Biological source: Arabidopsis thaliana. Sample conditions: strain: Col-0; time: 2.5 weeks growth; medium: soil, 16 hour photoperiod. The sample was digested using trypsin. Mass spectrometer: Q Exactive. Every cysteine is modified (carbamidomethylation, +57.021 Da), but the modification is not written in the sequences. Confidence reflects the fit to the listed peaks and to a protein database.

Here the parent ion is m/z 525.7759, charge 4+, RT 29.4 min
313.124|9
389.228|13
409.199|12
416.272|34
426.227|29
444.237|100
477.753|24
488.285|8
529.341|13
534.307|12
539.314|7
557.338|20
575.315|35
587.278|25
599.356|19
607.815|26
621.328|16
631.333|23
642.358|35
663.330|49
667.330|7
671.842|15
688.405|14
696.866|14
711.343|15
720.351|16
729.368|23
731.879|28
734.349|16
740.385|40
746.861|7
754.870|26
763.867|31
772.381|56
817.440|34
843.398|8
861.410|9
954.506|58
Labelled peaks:
b4-18 426.23
b4 444.24
y8^2 477.75
y4 488.29
b5-18 539.31
b5 557.34
y5 575.32
y10^2 607.82
y11-17^2 663.33
y11^2 671.84
y6 688.41
y12-17^2 720.35
b7-18 740.39
b13-17^2 754.87
y13-17^2 763.87
y13^2 772.38
y7 817.44
y8 954.51
Call: KDSIISNQM[+15.9949]IHELSVQNK
Probability correct: 99%
PTMs: oxidation on M9 | Monoisotopic mass: 2099.0681 Da | Mass error: +3.0 ppm | Matched intensity: 64% | Protein match: Protein TIC 214 (TIC214, P56785) | Residues: 982-999 | Organism: Arabidopsis thaliana